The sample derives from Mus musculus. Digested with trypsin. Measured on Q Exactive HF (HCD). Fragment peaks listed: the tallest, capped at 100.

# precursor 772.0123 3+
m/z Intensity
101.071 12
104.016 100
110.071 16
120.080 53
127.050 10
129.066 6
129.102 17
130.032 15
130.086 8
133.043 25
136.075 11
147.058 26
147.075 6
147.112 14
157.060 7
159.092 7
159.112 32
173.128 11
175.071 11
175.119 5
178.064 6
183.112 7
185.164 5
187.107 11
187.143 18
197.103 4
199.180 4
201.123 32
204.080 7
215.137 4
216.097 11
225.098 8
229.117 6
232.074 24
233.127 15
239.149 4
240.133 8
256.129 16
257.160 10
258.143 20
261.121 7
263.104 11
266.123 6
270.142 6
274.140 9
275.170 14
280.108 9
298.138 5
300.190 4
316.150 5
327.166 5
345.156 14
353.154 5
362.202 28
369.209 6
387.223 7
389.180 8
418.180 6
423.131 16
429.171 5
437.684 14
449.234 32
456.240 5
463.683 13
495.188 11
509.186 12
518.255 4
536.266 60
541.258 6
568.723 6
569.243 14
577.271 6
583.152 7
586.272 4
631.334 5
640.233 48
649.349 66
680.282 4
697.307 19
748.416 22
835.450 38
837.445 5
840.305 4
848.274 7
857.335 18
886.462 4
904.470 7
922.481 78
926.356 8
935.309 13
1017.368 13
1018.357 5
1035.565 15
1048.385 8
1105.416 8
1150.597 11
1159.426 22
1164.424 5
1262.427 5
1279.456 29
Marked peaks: 147.112 is y1; 275.170 is y2; 362.202 is y3; 449.234 is y4; 536.266 is y5; 649.349 is y6; 748.416 is y7; 835.450 is y8; 922.481 is y9; 1035.565 is y10; 1150.597 is y11; 232.074 is b2; 345.156 is b3; 569.243 is b5; 697.307 is b6; 857.335 is b7; 429.171 is b7++; 1017.368 is b8; 509.186 is b8++; 1164.424 is b9; 1279.456 is b10; 640.233 is b10++; 129.102 is y1-H2O; 130.086 is y1-NH3; 257.160 is y2-H2O; 258.143 is y2-NH3; 518.255 is y5-H2O; 631.334 is y6-H2O; 904.470 is y9-H2O; 680.282 is b6-NH3; 840.305 is b7-NH3; 1262.427 is b10-NH3; 147.058 is a1; 204.080 is a2; 147.075 is internal SS-CO; 157.060 is internal SS-H2O; 159.112 is internal SV-CO; 173.128 is internal LS-CO; 175.071 is internal SS; 183.112 is internal LS-H2O; 187.107 is internal SV; 197.103 is internal SH-CO; 201.123 is internal LS; 216.097 is internal SQ; 225.098 is internal SH; 229.117 is internal DI; 256.129 is internal SSV-H2O; 263.104 is internal FD; 266.123 is internal HQ; 274.140 is internal SSV; 298.138 is internal DIS-H2O; 300.190 is internal SVL; 316.150 is internal DIS; 353.154 is internal SHQ; 387.223 is internal ISSV; 423.131 is internal C[Carbamidomethyl]FD; 101.071 is Q immonium; 110.071 is H immonium; 120.080 is F immonium; 133.043 is C(cam) immonium
Interpretation: C[Propionamide]GLSHQC[Carbamidomethyl]C[Carbamidomethyl]FDISSVLSSSQK (0.75) / anything else (0.25)